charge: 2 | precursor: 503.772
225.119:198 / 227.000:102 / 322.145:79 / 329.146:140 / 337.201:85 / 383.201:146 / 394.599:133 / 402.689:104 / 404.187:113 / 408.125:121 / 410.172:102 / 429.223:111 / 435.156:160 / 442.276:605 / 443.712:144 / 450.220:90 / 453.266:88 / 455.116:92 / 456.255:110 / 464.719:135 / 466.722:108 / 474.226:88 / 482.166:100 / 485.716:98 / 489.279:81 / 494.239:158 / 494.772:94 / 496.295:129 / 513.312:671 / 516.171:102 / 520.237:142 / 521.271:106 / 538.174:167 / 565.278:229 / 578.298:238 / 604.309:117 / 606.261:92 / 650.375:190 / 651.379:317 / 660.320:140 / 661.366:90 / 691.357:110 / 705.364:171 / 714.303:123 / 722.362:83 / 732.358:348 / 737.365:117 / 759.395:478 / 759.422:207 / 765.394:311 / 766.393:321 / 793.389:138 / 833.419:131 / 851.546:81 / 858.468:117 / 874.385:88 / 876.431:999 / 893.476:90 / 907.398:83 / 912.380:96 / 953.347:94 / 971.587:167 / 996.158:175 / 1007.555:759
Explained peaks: 383.201 y7^2, 442.276 y4, 494.239 b4, 494.772 p-H2O^2, 496.295 y5-NH3, 513.312 y5, 565.278 b5, 650.375 y6, 765.394 y7, 876.431 y8-NH3, 893.476 y8
Assignment: LQDHAPAVR 0.99
Modifications: none
Chemical formula: C43H71N15O13
Calculated monoisotopic mass: 1005.5356 Da
From protein: DNA-binding transcriptional regulator NtrC (ntrC, A0A0H3C8A1)
Cleavage: one end was not made by the enzyme

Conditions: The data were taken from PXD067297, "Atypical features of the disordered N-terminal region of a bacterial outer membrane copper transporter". Source species: Caulobacter vibrioides NA1000. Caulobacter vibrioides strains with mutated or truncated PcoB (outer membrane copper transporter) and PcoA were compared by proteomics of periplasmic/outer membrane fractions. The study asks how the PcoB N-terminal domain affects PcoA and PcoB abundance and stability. Sample conditions: strain: NA1000; medium: PYE. Proteolytic enzyme: trypsin. Instrument for these spectra: timsTOF Pro.